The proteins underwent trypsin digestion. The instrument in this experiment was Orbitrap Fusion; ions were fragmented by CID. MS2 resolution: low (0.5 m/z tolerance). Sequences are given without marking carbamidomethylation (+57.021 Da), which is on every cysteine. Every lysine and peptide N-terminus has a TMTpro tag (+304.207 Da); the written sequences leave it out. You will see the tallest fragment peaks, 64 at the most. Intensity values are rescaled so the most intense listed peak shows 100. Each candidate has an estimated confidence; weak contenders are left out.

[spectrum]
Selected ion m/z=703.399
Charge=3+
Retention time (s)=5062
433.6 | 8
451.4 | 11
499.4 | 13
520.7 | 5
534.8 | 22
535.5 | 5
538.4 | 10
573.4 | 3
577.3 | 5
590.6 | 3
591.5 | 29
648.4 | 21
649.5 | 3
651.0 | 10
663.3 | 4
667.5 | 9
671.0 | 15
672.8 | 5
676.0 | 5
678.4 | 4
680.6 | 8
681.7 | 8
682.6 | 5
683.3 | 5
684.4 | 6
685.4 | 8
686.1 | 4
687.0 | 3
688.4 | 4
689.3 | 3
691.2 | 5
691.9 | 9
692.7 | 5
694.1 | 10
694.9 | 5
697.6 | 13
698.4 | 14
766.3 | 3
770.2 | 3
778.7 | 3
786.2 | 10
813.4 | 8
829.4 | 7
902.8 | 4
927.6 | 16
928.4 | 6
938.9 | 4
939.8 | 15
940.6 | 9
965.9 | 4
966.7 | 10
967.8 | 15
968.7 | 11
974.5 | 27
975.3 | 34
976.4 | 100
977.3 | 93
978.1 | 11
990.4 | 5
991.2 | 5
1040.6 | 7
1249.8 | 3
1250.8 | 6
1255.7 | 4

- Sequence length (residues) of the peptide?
  10 amino acid residues.

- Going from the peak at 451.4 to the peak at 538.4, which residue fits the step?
  A difference of 87.0 is observed; it matches serine (S), residue mass 87.0.

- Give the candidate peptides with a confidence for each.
  KEMAINDCSK (0.99)

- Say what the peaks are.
  451.4 y1
499.4 b3++
520.7 y6++
534.8 b4++
538.4 y2
591.5 b5++
648.4 b6++
698.4 y3
786.2 b8++
813.4 y4
829.4 b9++
927.6 y5
928.4 y5 M+1
1040.6 y6

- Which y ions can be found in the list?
  y1, y2, y3, y4, y5 and y6.

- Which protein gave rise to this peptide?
  Tetratricopeptide repeat protein 1 (TTC1, Q99614), residues 171 to 180.

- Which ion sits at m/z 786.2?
  That peak, m/z 786.2, is b8++: the first 8 residues (KEMAINDC), charge 2+.